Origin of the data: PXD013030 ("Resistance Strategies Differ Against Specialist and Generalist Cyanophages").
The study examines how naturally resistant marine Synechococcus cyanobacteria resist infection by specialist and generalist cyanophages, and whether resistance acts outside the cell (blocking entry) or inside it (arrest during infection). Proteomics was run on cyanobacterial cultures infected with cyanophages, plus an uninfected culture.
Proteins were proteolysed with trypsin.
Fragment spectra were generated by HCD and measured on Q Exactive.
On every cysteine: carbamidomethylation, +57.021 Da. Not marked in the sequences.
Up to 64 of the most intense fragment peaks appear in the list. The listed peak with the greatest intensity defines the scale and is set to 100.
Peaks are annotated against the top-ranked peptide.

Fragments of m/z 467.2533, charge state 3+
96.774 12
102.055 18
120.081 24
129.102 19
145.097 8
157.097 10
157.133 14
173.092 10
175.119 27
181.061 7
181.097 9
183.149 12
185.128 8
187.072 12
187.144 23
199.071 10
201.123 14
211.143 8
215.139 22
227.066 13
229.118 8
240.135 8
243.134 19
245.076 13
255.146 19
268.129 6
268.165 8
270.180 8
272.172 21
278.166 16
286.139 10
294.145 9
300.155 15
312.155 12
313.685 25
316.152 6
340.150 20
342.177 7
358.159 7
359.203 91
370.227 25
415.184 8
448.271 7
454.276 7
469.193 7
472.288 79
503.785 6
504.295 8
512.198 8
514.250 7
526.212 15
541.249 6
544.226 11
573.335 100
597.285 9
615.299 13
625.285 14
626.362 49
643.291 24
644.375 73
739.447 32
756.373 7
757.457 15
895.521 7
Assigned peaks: 175.119 (y1 +R); 272.172 (y2 +P); 359.203 (y3 +S); 472.288 (y4 +L); 573.335 (y5 +T); 644.375 (y6 +A); 757.457 (y7 +L); 245.076 (b2 +ED); 358.159 (b3 +L); 544.226 (b5 +EG); 643.291 (b6 +V); 756.373 (b7 +L); 255.146 (y2-NH3); 342.177 (y3-NH3); 454.276 (y4-H2O); 278.166 (y5-H2O^2); 626.362 (y6-H2O); 313.685 (y6-H2O^2); 739.447 (y7-H2O); 370.227 (y7-H2O^2); 448.271 (y9-H2O^2); 227.066 (b2-H2O); 340.150 (b3-H2O); 469.193 (b4-H2O); 526.212 (b5-H2O); 625.285 (b6-H2O); 102.055 (a1); 615.299 (a6); 129.102 (internal-GV-CO); 145.097 (internal-AT-CO); 157.097 (internal-GV); 157.133 (internal-LA-CO); 173.092 (internal-AT); 185.128 (internal-LA); 187.072 (internal-EG); 187.144 (internal-TL-CO); 201.123 (internal-LS); 215.139 (internal-TL); 229.118 (internal-DL); 243.134 (internal-LE); 268.129 (internal-EGV-H2O); 270.180 (internal-GVL); 286.139 (internal-EGV); 300.155 (internal-LEG); 415.184 (internal-DLEG)
Peptide call: EDLEGVLATLSPR
Assignment confidence: confident
Mods: none; Molecular formula: C60H102N16O22; Calculated monoisotopic mass: 1398.7355 Da; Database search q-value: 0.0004; Observed mass: 1398.738 Da; Residues the ladder does not order: E1-D2, E4-G5